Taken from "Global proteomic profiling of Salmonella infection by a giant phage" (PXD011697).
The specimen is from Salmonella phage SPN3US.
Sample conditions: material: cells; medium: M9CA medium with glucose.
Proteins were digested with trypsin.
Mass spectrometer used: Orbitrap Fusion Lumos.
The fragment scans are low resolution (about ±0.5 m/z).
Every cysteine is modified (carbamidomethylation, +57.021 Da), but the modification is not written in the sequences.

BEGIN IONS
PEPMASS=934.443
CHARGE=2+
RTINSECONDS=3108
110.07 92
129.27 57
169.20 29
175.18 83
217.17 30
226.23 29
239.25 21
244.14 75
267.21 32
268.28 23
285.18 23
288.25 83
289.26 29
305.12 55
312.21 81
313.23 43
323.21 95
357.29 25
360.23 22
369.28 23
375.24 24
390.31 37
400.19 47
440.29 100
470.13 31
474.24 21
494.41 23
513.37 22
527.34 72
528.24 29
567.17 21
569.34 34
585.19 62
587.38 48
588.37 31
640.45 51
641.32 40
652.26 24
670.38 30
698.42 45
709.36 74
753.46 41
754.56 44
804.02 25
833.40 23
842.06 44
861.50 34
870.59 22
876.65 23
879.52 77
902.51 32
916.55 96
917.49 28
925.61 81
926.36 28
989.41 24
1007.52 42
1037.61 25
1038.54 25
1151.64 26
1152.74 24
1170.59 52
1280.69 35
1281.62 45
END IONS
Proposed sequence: GQHFDIYQGIGPDAGHR
Assignment confidence: near certain, 99%
Also possible: none
Modifications: none; Backbone bonds with an ion: 13 of 16; Neutral mass: 1866.871 Da; Residues whose order the peaks leave open: G1-Q2, G9-I10, P12-D13
Fragment ions: 440.29 is y4, 323.21 is b3, 110.07 is imm(H), 175.18 is y1, 312.21 is y2, 925.61 is prec-18(2+), 879.52 is y9, 709.36 is y7, 585.19 is b5, 305.12 is b3-18, 1170.59 is y11, 698.42 is b6, 842.06 is y15(2+), 1007.52 is y10, 861.50 is b7, 470.13 is b4, 670.38 is a6, 169.20 is b2-17, 652.26 is y6, 989.41 is b8, 833.40 is a7, 369.28 is y3, 567.17 is b5-18